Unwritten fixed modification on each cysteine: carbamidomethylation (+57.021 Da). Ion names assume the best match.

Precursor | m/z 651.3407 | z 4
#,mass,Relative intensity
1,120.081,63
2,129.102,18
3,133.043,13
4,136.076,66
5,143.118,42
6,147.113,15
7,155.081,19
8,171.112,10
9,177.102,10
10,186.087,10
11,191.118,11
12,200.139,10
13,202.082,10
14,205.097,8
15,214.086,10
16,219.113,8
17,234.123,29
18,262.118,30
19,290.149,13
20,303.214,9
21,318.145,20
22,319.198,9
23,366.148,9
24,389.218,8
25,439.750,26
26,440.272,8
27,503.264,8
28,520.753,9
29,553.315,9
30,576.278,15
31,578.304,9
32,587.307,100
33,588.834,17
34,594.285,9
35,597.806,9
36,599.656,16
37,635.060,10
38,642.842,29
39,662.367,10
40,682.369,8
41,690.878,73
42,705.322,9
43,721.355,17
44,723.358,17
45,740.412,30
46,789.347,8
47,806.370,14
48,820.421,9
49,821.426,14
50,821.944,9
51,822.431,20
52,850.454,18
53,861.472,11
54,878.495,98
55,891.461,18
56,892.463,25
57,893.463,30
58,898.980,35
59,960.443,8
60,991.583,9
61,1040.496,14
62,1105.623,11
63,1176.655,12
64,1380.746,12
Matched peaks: 147.113: y1 | 303.214: y2 | 440.272: y3 | 878.495: y7 | 439.750: y7(2+) | 991.583: y8 | 1105.623: y9 | 553.315: y9(2+) | 1176.655: y10 | 588.834: y10(2+) | 662.367: y11(2+) | 1380.746: y12 | 690.878: y12(2+) | 740.412: y13(2+) | 821.944: y14(2+) | 850.454: y15(2+) | 898.980: y16(2+) | 599.656: y16(3+) | 262.118: b2 | 576.278: b5 | 705.322: b6 | 806.370: b7 | 960.443: b9 | 129.102: y1-H2O | 861.472: y7-NH3 | 682.369: y12-NH3(2+) | 789.347: b7-NH3 | 234.123: a2 | 155.081: int(PG) | 177.102: int(GF-CO) | 186.087: int(AN) | 191.118: int(FA-CO) | 202.082: int(SN) | 205.097: int(GF) | 219.113: int(FA) | 318.145: int(PGY) | 120.081: Imm-F | 136.076: Imm-Y
Likeliest peptide: NFSNLETPGYVGFANLPNQVHRK, 90%
Elemental formula: C117H176N34O34
Precursor mass error: +9.5 ppm
Matched intensity: 63%
Bond coverage: 16 of 22
Source protein: Septin (LOC113502968, A0A7E5WJQ3)
Residues: 9-31
Taxon: Trichoplusia ni

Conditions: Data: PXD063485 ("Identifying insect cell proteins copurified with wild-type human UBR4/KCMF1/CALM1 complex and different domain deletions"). The sample under study is from Trichoplusia ni. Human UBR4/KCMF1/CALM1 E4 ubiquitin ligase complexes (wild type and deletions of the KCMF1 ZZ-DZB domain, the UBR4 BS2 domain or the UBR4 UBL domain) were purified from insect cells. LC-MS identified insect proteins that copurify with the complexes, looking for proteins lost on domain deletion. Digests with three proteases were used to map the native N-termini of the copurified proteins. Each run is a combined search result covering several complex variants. Conditions of this sample: strain: High Five cells; material: purified recombinant human UBR4/KCMF1/CALM1 complex with copurified insect proteins; extract: HisTrap affinity and size-exclusion purification. The protease used was trypsin. Note that the data were acquired on Orbitrap Exploris 480 with HCD fragmentation.